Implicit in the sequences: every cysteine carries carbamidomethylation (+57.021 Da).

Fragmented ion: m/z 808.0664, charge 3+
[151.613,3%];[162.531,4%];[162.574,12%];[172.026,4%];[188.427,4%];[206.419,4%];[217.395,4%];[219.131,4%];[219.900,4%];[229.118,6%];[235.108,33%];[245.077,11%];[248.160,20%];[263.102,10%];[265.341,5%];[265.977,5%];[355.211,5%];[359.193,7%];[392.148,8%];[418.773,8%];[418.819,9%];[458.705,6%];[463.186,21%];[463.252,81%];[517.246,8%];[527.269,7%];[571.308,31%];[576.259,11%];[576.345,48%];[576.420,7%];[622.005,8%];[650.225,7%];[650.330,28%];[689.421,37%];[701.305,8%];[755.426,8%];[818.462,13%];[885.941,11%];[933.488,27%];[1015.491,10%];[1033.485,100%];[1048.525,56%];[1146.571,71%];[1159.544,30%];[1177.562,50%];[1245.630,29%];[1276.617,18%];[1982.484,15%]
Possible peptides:
* DFEALKAEEIVEDDEILSQTK (confidence 0.99)
Modified residues: none | Elemental formula: C105H168N24O41 | Explained intensity: 71% | Bonds covered: 13 of 20 | Protein: Microtubule-associated protein 1B (LOC113076140, A0A6P6N644) | Residues: 808-828 | Observed mass: 2421.177 Da | Order not shown by the fragments: D1-F2, K6-E9, S18-Q19, T20-K21
Labelled peaks: internal-VE 229.118; a2 235.108; internal-ED 245.077; y2 248.160; b2 263.102; y3-NH3 359.193; b3 392.148; b4 463.186; y4 463.252; b9++ 517.246; b5 576.259; y6 689.421; y7 818.462; y8 933.488; b9 1033.485; y9 1048.525; b10 1146.571; y10-H2O 1159.544; y10 1177.562; b11 1245.630; y11 1276.617

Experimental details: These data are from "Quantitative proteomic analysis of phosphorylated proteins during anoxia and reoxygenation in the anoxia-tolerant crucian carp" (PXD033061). Material from Carassius carassius was analysed. Sample details: material: brain; extract: phosphopeptides (TiO2 enrichment). Digestion of the proteins employed trypsin. Data acquired on Q Exactive.